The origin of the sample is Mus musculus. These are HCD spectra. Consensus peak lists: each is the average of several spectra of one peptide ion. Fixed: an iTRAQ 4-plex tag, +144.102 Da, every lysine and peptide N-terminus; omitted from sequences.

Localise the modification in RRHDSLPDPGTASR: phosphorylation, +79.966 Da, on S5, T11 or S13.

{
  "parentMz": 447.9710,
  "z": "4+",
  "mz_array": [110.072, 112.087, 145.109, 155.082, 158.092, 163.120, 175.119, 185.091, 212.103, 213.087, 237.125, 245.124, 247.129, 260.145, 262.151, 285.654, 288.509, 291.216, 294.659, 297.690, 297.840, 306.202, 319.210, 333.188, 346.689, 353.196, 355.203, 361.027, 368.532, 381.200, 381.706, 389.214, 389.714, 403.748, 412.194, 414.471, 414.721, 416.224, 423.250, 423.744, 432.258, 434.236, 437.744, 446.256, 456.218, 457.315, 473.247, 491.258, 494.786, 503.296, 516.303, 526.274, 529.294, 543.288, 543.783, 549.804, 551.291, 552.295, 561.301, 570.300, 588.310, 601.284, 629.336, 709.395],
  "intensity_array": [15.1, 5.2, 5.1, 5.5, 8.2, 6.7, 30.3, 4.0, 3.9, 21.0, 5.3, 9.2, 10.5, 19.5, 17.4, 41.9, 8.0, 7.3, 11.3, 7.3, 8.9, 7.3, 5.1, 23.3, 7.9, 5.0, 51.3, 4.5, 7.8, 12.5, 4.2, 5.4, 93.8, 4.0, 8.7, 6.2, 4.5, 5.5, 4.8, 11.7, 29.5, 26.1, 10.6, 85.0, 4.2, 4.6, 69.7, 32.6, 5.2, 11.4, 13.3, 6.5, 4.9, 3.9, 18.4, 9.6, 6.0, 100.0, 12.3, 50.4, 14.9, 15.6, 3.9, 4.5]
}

The modification is located at S5, i.e. RRHDS[Phospho]LPDPGTASR. Ion evidence (y4+ at 434.236, y5+ at 491.258 and b8++ at 601.284) fits S5, not T11. The ions y3+ at 333.188, y4+ at 434.236 and y5+ at 491.258 fit S5 and not S13.

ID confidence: secure, 99%
Labelled peaks: 110.07 immonium H, 112.09 immonium R-NH3, 145.11 tag ion, 155.08 int(PG), 158.09 y1-NH3+, 175.12 y1+, 185.09 int(PD-CO), 213.09 int(PD), 237.13 y5-H2O++, 245.12 y2-NH3+, 262.15 y2+, 285.65 y6-H2O++, 294.66 y6++, 297.69 b3++, 333.19 y3+, 346.69 b4-NH3++, 355.20 b4++, 389.71 b5-H3PO4++, 416.22 y4-H2O+, 434.24 y4+, 446.26 b6-H3PO4++, 457.32 b2+, 473.25 y5-H2O+, 491.26 y5+, 494.79 b7-H3PO4++, 552.30 b8-H3PO4++, 570.30 y6-H2O+, 588.31 y6+, 601.28 b8++, 629.34 b10-H3PO4++, 709.40 b4+